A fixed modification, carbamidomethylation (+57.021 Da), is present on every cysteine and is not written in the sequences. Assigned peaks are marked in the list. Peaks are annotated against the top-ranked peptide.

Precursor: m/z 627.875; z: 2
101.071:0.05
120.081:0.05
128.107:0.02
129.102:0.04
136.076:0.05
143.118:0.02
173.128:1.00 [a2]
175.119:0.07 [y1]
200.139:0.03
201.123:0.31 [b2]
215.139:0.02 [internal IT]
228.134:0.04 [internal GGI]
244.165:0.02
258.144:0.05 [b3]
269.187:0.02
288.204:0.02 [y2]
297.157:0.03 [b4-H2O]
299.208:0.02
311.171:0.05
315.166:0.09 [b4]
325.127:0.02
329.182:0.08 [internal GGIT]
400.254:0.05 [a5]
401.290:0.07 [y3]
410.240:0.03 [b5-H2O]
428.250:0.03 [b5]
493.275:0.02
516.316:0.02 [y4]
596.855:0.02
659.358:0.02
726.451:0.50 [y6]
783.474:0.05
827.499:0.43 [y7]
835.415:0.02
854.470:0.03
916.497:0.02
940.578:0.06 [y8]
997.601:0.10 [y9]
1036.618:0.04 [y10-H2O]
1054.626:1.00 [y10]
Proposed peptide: TVGGITPLDILR
Confidence in the match: 99%
Modifications: none | Molecular formula: C56H99N15O17 | Theoretical neutral mass: 1253.7343 Da | Matched intensity: 88% | Bond coverage: 9 of 11 | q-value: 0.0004 | Observed mass: 1253.735 Da | Order taken from the database: T1-V2, P7-L8

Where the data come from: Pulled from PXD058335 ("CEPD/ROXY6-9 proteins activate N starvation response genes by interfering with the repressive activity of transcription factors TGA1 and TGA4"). The material is from Arabidopsis thaliana. The sample: strain: Col-0; material: root; treatment: biotin 150 µM, 1 h; extract: streptavidin pull-down of biotinylated proteins. The proteins had been digested by trypsin. The data come from Q Exactive HF. Fragments with a clear isotope pattern were recalculated as singly charged ions.